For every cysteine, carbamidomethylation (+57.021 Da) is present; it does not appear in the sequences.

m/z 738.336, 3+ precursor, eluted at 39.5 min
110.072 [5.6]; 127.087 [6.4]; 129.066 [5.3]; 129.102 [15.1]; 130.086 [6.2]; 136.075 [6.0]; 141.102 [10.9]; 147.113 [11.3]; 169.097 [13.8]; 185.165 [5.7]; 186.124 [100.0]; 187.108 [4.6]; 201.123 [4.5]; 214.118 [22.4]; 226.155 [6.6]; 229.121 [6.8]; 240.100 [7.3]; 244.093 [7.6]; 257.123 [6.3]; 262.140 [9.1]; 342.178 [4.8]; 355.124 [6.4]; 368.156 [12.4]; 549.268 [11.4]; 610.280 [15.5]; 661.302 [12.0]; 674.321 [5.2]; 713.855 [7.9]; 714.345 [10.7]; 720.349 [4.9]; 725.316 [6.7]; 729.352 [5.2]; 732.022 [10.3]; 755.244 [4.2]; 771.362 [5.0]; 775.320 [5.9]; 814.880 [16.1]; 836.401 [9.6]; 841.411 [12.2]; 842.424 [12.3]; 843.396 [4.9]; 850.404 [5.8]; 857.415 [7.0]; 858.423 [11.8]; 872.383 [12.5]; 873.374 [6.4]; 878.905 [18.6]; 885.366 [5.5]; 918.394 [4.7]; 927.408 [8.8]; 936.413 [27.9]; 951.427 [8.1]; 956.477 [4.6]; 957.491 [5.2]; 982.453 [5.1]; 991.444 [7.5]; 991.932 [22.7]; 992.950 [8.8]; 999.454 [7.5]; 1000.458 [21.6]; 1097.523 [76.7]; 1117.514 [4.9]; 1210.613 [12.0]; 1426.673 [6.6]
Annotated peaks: 147.113 is y1 +K, 262.140 is y2 +D, 610.280 is y6, 725.316 is y7 +D, 872.383 is y8 +F, 1000.458 is y9 +K, 1097.523 is y10 +P, 549.268 is y10(2+), 1210.613 is y11 +I, 1426.673 is y13 +SE, 713.855 is y13(2+), 771.362 is y14(2+) +D, 814.880 is y15(2+) +S, 850.404 is y16(2+) +A, 878.905 is y17(2+) +G, 936.413 is y18(2+) +D, 214.118 is b2 +NV, 342.178 is b3 +Q, 129.102 is y1-18, 130.086 is y1-17, 982.453 is y9-18, 927.408 is y18-18(2+), 991.444 is y19-18(2+), 991.932 is y19-17(2+), 186.124 is a2, 129.066 is GA internal, 226.155 is PK internal, 244.093 is QD internal, 136.075 is imm(Y)
Likeliest peptide: NVQDGASDSEIPKFDGAGYDK [high, 99%]
Mods: none
Chemical formula: C94H141N25O37
Protein: Katanin p60 ATPase-containing subunit A-like 1 (Katnal1, Q8K0T4)
Position in protein: 166-186
Protein's organism: Mus musculus
Stretches of unproven order: N1-V2, S9-E10, G16-Y19

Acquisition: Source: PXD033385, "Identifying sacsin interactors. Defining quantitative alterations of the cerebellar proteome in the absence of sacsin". The study covers Homo sapiens and Mus musculus. Conditions of this sample: strain: C57BL/6; material: cerebellum; genotype: Sacs knockout; extract: whole tissue lysate (8 M urea); method: Orbitrap Exploris 480. Protein digestion was performed with trypsin. Spectra were acquired by HCD fragmentation.